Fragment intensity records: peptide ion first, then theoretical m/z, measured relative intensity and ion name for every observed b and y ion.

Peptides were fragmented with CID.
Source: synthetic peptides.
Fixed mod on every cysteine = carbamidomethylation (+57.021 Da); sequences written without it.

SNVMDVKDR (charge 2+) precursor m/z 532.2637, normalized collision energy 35
175.119 100 y(1)
202.082 470 b(2)
290.146 110 y(2)
301.151 310 b(3)
316.672 20 y(5)++
382.192 110 y(6)++
418.241 190 y(3)
432.191 549 b(4)
488.748 120 y(8)++
517.309 380 y(4)
547.218 70 b(5)
632.336 649 y(5)
646.286 50 b(6)
763.377 999 y(6)
862.445 270 y(7)
889.408 170 b(8)

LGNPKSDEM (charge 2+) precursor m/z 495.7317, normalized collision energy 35
150.058 140 y(1)
171.113 80 b(2)
279.101 40 y(2)
285.156 180 b(3)
305.131 30 y(5)++
353.657 20 y(6)++
356.685 30 b(7)++
382.208 70 b(4)
394.128 30 y(3)
410.679 340 y(7)++
421.206 260 b(8)++
439.190 90 y(8)++
481.160 220 y(4)
510.303 40 b(5)
597.336 70 b(6)
609.255 110 y(5)
706.308 689 y(6)
712.362 170 b(7)
820.351 200 y(7)
841.405 999 b(8)
877.372 120 y(8)

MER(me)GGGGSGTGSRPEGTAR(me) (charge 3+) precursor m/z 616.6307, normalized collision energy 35
189.135 85 y(1)
209.624 12 y(4)++
260.172 37 y(2)
261.090 73 b(2)
322.672 134 y(6)++
361.219 12 y(3)
373.666 12 b(8)++
400.722 73 y(7)++
402.177 24 b(9)++
418.241 341 y(4)
431.207 73 b(3)
444.238 37 y(8)++
452.701 12 b(10)++
472.749 110 y(9)++
481.211 24 b(11)++
488.229 24 b(4)
523.273 49 y(10)++
524.727 597 b(12)++
545.250 37 b(5)
547.283 73 y(5)
551.784 61 y(11)++
595.300 207 y(12)++
602.271 731 b(6)
623.810 49 y(13)++
644.336 999 y(6)
651.304 37 b(14)++
652.321 146 y(14)++
659.293 61 b(7)
680.832 244 y(15)++
709.343 707 y(16)++
715.826 451 b(15)++
744.336 24 b(16)++
746.325 73 b(8)
794.860 219 b(17)++
800.437 24 y(7)
803.346 134 b(9)
830.379 792 b(18)++
858.922 24 y(18)++
887.469 110 y(8)
904.394 85 b(10)
944.491 12 y(9)
961.416 61 b(11)
1048.448 37 b(12)

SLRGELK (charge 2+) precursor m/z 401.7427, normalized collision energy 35
147.113 100 y(1)
260.197 549 y(2)
357.224 20 b(3)
358.227 10 y(6)++
414.246 10 b(4)
446.261 10 y(4)
543.289 999 b(5)
602.362 10 y(5)
656.373 350 b(6)

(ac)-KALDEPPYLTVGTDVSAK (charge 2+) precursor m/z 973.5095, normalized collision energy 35
305.182 10 y(3)
355.234 30 b(3)
404.250 50 y(4)
470.261 80 b(4)
519.277 20 y(5)
599.304 80 b(5)
620.325 10 y(6)
674.361 160 y(13)++
677.346 120 y(7)
696.356 10 b(6)
776.415 70 y(8)
852.938 10 y(16)++
877.463 150 y(9)
888.457 10 y(17)++
956.472 40 b(8)
990.547 60 y(10)
1069.556 50 b(9)
1153.610 20 y(11)
1170.604 30 b(10)
1250.663 140 y(12)
1269.672 40 b(11)
1347.715 999 y(13)
1476.758 160 y(14)
1542.769 50 b(14)
1591.785 80 y(15)
1641.837 10 b(15)
1704.869 30 y(16)

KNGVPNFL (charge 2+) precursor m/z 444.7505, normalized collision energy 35
132.102 60 y(1)
243.145 30 b(2)
279.170 110 y(2)
379.203 629 b(7)++
393.213 30 y(3)
399.235 969 b(4)
490.266 999 y(4)
496.288 20 b(5)
610.331 240 b(6)
646.356 30 y(6)
757.399 500 b(7)
760.399 10 y(7)

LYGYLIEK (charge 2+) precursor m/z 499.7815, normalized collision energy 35
276.155 30 y(2)
277.155 240 b(2)
334.176 30 b(3)
389.239 30 y(3)
443.239 20 y(7)++
610.324 20 b(5)
665.387 40 y(5)
722.408 999 y(6)
723.408 240 b(6)
852.450 20 b(7)
885.472 80 y(7)

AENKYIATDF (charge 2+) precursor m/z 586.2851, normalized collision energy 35
166.086 30 y(1)
201.087 80 b(2)
281.113 450 y(2)
315.130 30 b(3)
382.161 210 y(3)
395.708 20 b(7)++
443.225 100 b(4)
446.232 30 b(8)++
453.198 579 y(4)
486.245 40 y(8)++
503.746 559 b(9)++
550.767 20 y(9)++
566.282 130 y(5)
606.288 110 b(5)
719.372 999 b(6)
729.345 110 y(6)
790.409 490 b(7)
857.440 40 y(7)
891.457 519 b(8)
971.483 240 y(8)
1006.484 280 b(9)

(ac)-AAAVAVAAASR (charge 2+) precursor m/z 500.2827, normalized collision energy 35
175.119 190 y(1)
185.092 80 b(2)
256.129 330 b(3)
262.151 589 y(2)
333.188 669 y(3)
355.198 480 b(4)
372.722 20 y(8)++
404.225 979 y(4)
408.240 90 y(9)++
426.235 500 b(5)
443.759 140 y(10)++
475.262 509 y(5)
525.303 529 b(6)
574.331 420 y(6)
596.340 999 b(7)
645.368 759 y(7)
667.377 699 b(8)
738.414 699 b(9)
744.436 180 y(8)
815.473 30 y(9)
825.446 280 b(10)

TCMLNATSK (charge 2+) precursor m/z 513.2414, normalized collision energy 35
234.145 70 y(2)
262.086 280 b(2)
335.193 50 y(3)
393.126 110 b(3)
406.230 50 y(4)
462.717 140 y(8)++
506.210 20 b(4)
520.273 100 y(5)
620.253 10 b(5)
633.357 330 y(6)
691.290 10 b(6)
764.397 999 y(7)
792.338 10 b(7)
924.428 20 y(8)

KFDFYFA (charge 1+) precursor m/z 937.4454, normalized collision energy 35
391.198 110 b(3)
538.266 140 b(4)
547.255 10 y(4)
701.329 629 b(5)
809.350 30 y(6)
848.398 999 b(6)

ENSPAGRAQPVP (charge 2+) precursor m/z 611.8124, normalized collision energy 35
312.192 60 y(3)
456.220 10 b(9)++
490.270 20 y(10)++
504.746 20 b(10)++
547.291 10 y(11)++
554.281 999 b(11)++
783.374 10 b(8)
892.500 20 y(9)
911.433 90 b(9)
1107.554 50 b(11)

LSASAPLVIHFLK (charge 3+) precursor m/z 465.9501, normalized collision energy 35
201.123 80 b(2)
204.136 30 y(3)++
272.160 10 b(3)
329.208 20 y(5)++
378.742 20 y(6)++
407.265 20 y(3)
430.230 40 b(5)
435.284 160 y(7)++
483.810 100 y(8)++
519.329 80 y(9)++
544.324 30 y(4)
562.845 310 y(10)++
568.827 20 b(11)++
598.364 999 y(11)++
625.369 10 b(12)++
641.880 629 y(12)++
657.408 10 y(5)
756.477 10 y(6)
966.614 10 y(8)

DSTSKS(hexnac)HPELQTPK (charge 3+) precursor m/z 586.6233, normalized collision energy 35
406.729 20 y(7)++
519.241 290 b(5)
522.236 50 b(8)++
778.402 999 y(12)++